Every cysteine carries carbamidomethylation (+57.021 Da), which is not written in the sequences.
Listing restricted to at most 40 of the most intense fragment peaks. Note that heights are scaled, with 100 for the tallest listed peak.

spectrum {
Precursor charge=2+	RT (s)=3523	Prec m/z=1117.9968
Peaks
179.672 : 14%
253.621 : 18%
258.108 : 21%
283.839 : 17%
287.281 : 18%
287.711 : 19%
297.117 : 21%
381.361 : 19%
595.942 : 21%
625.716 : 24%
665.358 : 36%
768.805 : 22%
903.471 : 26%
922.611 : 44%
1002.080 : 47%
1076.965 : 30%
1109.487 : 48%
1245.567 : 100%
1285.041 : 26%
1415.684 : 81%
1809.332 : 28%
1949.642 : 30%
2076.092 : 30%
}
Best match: QGQEEM(+15.99)TGISSQYDFENKK
Est. probability: 0.60
Matched peaks:
665.358  y5
1245.567  y10
1415.684  y12
297.117  b3-NH3
1109.487  precursor-NH3++

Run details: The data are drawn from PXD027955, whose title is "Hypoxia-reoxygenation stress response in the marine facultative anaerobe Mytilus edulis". Organism: Mytilus edulis. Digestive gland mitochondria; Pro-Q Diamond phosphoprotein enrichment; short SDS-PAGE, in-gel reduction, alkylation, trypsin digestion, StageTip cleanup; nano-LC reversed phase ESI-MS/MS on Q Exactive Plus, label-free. Sample conditions: material: digestive gland mitochondria; extract: phosphoprotein enrichment; treatment: normoxic control. Peptides were produced with trypsin as the protease.